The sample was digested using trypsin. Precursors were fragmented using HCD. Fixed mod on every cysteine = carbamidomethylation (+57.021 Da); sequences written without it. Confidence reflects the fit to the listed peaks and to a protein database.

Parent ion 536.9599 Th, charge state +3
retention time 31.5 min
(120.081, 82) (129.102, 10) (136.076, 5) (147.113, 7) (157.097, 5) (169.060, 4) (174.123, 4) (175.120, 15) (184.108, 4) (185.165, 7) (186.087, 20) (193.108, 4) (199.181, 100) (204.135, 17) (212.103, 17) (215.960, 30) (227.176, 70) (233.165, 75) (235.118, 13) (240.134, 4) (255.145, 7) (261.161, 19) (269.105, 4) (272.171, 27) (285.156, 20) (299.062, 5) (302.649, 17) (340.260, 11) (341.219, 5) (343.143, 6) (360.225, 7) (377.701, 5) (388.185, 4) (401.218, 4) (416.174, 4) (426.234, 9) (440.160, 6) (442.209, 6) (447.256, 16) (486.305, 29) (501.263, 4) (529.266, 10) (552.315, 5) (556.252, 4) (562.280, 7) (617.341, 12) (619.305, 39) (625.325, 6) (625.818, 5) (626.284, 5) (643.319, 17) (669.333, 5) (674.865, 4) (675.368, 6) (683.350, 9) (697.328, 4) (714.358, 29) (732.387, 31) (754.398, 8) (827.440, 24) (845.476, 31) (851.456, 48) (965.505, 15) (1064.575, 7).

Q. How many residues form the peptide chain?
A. Peptide length = 14 residues.

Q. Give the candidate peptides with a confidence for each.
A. FIVGQVNPHMPLTR
Confidence in the match: confident

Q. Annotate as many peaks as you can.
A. 120.081 -> immonium F; 175.120 -> y1; 233.165 -> a2; 261.161 -> b2; 285.156 -> VGQ internal; 360.225 -> b3; 377.701 -> y6 2+; 426.234 -> y7 2+; 486.305 -> y4; 562.280 -> b10 2+; 617.341 -> y5; 625.325 -> y11 2+; 674.865 -> y12 2+; 675.368 -> y12 2+ isotope; 754.398 -> y6; 851.456 -> y7; 965.505 -> y8; 1064.575 -> y9
Likely interfering peptide: LINPNMVIANQEPR, 3+, precursor 536.96. Ions: 227.176 -> b2; 272.171 -> y2; 341.219 -> b3; 401.218 -> y3; 552.315 -> b5; 643.319 -> y5; 683.350 -> b6; 714.358 -> y6; 827.440 -> y7